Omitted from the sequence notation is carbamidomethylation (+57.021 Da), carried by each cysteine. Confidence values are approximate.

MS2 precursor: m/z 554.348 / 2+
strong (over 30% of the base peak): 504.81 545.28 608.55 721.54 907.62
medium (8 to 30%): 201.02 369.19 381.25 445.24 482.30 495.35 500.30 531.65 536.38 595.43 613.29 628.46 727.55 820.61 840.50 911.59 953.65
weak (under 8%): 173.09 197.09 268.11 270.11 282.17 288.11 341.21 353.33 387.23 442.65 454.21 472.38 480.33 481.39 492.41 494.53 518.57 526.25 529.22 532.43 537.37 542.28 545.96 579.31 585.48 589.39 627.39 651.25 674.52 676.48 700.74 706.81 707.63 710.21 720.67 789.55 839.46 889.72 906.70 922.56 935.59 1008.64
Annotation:
parent-H2O^2+: 545.28
y8: 907.62
y6: 721.54
y5: 608.55
y4: 495.35
b7: 727.55
b4-H2O: 369.19
b2: 201.02
y7: 820.61
b6: 613.29
b8: 840.50
b9: 953.65
b5-H2O: 482.30
b5: 500.30
y3: 381.25
b6-H2O: 595.43
b3-H2O: 270.11
y2: 268.11
b4: 387.23
b9-H2O: 935.59
a2: 173.09
b3: 288.11
y8-H2O: 889.72
Peptide candidates:
1) AESVLINLLK(+8.01) (high, 99%)
Mods: a heavy SILAC label on K10
Neutral mass: 1106.681 Da

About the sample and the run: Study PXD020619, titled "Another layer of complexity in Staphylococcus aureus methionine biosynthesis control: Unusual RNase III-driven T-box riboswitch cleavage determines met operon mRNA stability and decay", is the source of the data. Sample from Staphylococcus aureus subsp. aureus str. Newman. Proteolysis was carried out with trypsin. The data were collected using CID fragmentation. Expect fragment mass errors of up to 0.5 m/z.